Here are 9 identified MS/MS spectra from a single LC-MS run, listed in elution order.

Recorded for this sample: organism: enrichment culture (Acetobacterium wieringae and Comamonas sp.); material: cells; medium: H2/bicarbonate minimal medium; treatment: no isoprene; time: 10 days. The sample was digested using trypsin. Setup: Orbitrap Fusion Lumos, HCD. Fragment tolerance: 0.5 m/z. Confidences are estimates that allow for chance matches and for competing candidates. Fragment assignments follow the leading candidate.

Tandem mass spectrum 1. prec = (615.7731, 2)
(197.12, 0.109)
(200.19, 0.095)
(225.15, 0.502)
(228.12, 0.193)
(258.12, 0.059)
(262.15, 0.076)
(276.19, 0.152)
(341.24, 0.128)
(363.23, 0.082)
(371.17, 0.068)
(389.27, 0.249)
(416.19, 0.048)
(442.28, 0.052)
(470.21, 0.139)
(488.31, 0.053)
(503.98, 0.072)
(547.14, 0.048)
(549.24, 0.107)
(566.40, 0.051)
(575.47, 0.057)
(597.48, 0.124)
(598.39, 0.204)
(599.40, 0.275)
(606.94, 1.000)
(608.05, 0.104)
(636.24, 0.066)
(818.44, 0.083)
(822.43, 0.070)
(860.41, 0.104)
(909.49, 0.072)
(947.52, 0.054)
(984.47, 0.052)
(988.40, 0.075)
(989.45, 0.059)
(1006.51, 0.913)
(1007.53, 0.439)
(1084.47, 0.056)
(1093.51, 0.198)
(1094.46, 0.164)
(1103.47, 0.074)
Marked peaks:
262.15 y2
363.23 y3
549.24 y4
636.24 y5
822.43 y7
909.49 y8
1006.51 y9
503.98 y9^2
1093.51 y10
225.15 b2
1084.47 b10
988.40 y9-H2O
197.12 a2
606.94 precursor-H2O^2
1007.53 y9+i
1094.46 y10+i
Putative peptide: HSPSGESWTDK [secure]
Bonds covered: 9 of 10
Measured neutral mass: 1229.532 Da

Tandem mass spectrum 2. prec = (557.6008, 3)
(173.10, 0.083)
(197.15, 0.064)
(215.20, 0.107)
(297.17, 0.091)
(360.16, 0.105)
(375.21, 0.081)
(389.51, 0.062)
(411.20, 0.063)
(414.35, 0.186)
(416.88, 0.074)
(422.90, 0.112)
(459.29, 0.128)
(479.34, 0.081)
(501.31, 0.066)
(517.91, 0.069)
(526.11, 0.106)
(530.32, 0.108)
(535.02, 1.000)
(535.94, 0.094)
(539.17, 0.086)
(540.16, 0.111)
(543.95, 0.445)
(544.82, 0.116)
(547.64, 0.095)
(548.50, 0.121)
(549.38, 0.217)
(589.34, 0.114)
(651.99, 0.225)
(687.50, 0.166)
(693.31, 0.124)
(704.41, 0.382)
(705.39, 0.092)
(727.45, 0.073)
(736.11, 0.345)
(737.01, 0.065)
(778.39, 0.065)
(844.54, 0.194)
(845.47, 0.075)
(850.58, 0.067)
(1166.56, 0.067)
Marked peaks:
360.16 y3
459.29 y4
530.32 y5
693.31 y6
526.11 y9^2
651.99 y11^2
687.50 y12^2
736.11 y13^2
375.21 b7^2
173.10 a2
Putative peptide: VTPAHDQNDYAVGQR [secure]
Bonds covered: 9 of 14
Measured neutral mass: 1669.781 Da

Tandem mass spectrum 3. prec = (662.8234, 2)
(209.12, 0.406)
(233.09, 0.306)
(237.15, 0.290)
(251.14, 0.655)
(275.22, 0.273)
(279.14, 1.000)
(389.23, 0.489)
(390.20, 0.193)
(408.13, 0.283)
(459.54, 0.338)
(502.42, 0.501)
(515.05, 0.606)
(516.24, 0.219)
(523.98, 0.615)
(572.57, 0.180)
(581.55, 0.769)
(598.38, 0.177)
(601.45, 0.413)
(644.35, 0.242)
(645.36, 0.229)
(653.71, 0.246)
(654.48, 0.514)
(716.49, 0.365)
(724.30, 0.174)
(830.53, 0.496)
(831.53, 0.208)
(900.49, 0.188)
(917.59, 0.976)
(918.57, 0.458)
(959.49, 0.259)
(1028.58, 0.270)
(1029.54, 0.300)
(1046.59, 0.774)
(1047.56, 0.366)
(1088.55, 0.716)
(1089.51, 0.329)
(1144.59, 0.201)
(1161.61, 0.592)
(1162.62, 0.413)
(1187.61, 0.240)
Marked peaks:
275.22 y2
389.23 y3
502.42 y4
601.45 y5
716.49 y6
830.53 y7
917.59 y8
459.54 y8^2
1046.59 y9
523.98 y9^2
1161.61 y10
581.55 y10^2
279.14 b2
408.13 b3
724.30 b6
900.49 y8-NH3
1028.58 y9-H2O
1144.59 y10-NH3
572.57 y10-H2O^2
251.14 a2
653.71 precursor-H2O^2
831.53 y7+i
918.57 y8+i
1047.56 y9+i
1162.62 y10+i
Putative peptide: YDESNDVLNKK [secure]
Bonds covered: 9 of 10
Measured neutral mass: 1323.632 Da

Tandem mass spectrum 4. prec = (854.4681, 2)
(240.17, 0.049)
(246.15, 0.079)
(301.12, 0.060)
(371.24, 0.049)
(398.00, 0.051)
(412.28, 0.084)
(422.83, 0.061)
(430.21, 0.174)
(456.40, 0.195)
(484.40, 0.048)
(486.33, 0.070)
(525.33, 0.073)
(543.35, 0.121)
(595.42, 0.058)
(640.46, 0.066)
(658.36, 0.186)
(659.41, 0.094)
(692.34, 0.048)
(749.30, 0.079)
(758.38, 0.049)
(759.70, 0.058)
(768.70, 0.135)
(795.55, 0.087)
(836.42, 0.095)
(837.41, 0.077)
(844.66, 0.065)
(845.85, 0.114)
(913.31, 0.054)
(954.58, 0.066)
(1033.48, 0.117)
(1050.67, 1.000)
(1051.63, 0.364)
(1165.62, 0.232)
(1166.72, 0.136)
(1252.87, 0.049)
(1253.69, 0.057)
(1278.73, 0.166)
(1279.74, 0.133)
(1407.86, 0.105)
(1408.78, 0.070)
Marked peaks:
246.15 y2
456.40 y4
795.55 y7
1050.67 y10
1165.62 y11
1278.73 y12
1407.86 y13
768.70 y14^2
301.12 b3
430.21 b4
543.35 b5
658.36 b6
412.28 b4-H2O
525.33 b5-H2O
640.46 b6-H2O
659.41 b6+i
1051.63 y10+i
1166.72 y11+i
1279.74 y12+i
1408.78 y13+i
Putative peptide: ATKELDPTGPNQPIVK [secure]
Bonds covered: 8 of 15
Measured neutral mass: 1706.922 Da

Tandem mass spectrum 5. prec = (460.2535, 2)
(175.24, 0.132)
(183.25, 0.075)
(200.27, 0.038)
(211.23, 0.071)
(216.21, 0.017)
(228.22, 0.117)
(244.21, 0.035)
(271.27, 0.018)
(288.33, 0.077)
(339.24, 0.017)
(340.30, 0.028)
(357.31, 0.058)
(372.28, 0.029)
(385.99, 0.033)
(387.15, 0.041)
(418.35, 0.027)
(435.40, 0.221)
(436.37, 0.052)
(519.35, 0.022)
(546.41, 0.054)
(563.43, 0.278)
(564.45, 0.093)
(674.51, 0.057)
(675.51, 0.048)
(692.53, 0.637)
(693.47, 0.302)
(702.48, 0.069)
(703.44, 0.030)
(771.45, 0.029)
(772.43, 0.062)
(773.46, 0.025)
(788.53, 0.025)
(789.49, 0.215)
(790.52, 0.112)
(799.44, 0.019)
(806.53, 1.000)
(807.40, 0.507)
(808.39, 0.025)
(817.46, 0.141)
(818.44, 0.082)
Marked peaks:
175.24 y1
288.33 y2
435.40 y3
563.43 y4
692.53 y5
806.53 y6
228.22 b2
357.31 b3
271.27 y2-NH3
418.35 y3-NH3
546.41 y4-NH3
674.51 y5-H2O
788.53 y6-H2O
789.49 y6-NH3
211.23 b2-NH3
339.24 b3-H2O
340.30 b3-NH3
200.27 a2
436.37 y3+i
564.45 y4+i
693.47 y5+i
790.52 y6-NH3+i
807.40 y6+i
Putative peptide: INEQFIR [secure]
Bonds covered: 6 of 6
Measured neutral mass: 918.492 Da

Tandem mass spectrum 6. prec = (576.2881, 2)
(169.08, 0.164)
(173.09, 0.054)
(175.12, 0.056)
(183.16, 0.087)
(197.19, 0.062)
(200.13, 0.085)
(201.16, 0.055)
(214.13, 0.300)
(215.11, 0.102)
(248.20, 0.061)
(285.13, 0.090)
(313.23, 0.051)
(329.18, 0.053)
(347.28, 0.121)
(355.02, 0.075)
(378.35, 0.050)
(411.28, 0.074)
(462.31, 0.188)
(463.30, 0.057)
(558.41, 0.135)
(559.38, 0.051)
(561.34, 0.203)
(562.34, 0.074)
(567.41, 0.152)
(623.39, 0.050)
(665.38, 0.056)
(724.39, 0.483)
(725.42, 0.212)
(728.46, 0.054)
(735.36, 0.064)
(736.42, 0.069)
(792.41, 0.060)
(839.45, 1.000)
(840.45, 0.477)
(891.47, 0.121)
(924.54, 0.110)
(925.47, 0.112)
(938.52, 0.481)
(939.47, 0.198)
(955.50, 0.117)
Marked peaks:
175.12 y1
347.28 y3
462.31 y4
561.34 y5
724.39 y6
839.45 y7
938.52 y8
214.13 b3
313.23 b4
329.18 y3-H2O
197.19 b3-NH3
567.41 precursor-H2O^2
463.30 y4+i
562.34 y5+i
725.42 y6+i
840.45 y7+i
939.47 y8+i
Putative peptide: GGVVDYVDATR [secure]
Bonds covered: 7 of 10
Measured neutral mass: 1150.562 Da

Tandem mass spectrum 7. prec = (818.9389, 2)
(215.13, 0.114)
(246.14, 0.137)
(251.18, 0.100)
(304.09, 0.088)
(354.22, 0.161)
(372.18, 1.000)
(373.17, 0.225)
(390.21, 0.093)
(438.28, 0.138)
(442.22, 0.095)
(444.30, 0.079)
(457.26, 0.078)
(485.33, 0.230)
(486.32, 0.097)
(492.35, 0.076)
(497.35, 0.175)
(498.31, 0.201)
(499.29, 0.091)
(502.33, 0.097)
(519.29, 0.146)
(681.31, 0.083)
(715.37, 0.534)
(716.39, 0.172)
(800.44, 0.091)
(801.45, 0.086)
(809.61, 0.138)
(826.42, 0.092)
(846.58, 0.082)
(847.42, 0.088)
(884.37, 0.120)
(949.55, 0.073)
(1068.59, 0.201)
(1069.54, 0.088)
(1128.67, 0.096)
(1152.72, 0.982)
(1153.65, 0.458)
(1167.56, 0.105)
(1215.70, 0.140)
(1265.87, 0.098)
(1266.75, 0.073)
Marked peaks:
519.29 y5
715.37 y7
1152.72 y11
1265.87 y12
372.18 b3
485.33 b4
681.31 b6
826.42 y8-NH3
354.22 b3-H2O
457.26 a4
373.17 b3+i
486.32 b4+i
716.39 y7+i
1153.65 y11+i
1266.75 y12+i
Putative peptide: AYHLPVLQPVAEDGK [probable]
Bonds covered: 5 of 14
Measured neutral mass: 1635.863 Da

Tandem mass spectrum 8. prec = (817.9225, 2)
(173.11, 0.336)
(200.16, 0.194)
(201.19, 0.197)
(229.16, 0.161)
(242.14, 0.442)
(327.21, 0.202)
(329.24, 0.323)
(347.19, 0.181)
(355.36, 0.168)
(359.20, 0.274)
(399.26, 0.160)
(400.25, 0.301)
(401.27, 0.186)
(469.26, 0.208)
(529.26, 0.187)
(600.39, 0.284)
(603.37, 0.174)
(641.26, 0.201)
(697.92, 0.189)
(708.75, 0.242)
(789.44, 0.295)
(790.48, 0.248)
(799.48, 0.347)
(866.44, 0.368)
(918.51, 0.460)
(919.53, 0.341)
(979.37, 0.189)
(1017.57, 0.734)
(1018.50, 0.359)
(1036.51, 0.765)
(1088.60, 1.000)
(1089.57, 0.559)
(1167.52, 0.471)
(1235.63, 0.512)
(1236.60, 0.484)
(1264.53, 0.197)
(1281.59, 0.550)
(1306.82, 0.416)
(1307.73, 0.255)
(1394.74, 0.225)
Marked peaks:
359.20 y3
603.37 y5
789.44 y7
918.51 y8
1017.57 y9
1088.60 y10
1235.63 y11
1306.82 y12
201.19 b2
329.24 b3
400.25 b4
229.16 y2-NH3
529.26 b5-H2O
600.39 b6-H2O
173.11 a2
919.53 y8+i
1018.50 y9+i
1089.57 y10+i
1236.60 y11+i
1307.73 y12+i
Putative peptide: TVQAFAVESVEDIAR [secure]
Bonds covered: 9 of 14
Measured neutral mass: 1633.830 Da

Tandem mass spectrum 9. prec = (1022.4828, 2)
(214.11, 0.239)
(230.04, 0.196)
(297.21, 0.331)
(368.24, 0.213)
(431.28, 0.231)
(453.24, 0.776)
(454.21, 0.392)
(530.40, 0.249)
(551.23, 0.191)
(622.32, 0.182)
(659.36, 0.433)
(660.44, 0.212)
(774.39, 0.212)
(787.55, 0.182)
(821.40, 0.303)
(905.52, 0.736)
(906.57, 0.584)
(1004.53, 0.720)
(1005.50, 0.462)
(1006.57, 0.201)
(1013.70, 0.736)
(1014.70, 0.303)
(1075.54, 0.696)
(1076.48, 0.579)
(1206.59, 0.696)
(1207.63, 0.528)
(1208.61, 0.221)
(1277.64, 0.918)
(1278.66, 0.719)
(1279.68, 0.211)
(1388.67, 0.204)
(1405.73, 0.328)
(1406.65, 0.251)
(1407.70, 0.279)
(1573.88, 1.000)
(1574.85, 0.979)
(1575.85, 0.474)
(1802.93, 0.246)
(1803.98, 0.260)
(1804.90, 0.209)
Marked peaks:
431.28 y4
530.40 y5
659.36 y6
774.39 y7
905.52 y8
1004.53 y9
1075.54 y10
1206.59 y11
1277.64 y12
1405.73 y13
1573.88 y15
787.55 y15^2
1802.93 y18
1388.67 y13-NH3
453.24 b5-H2O
551.23 b6-NH3
622.32 b7-NH3
821.40 b9-NH3
214.11 a2 or y2-H2O
1013.70 precursor-H2O^2
660.44 y6+i
1005.50 y9+i
1076.48 y10+i
1207.63 y11+i
1278.66 y12+i
1406.65 y13+i
1574.85 y15+i
1803.98 y18+i
Putative peptide: QIGGDPAQAMAVMDEVAQGR [secure]
Bonds covered: 12 of 19
Measured neutral mass: 2042.951 Da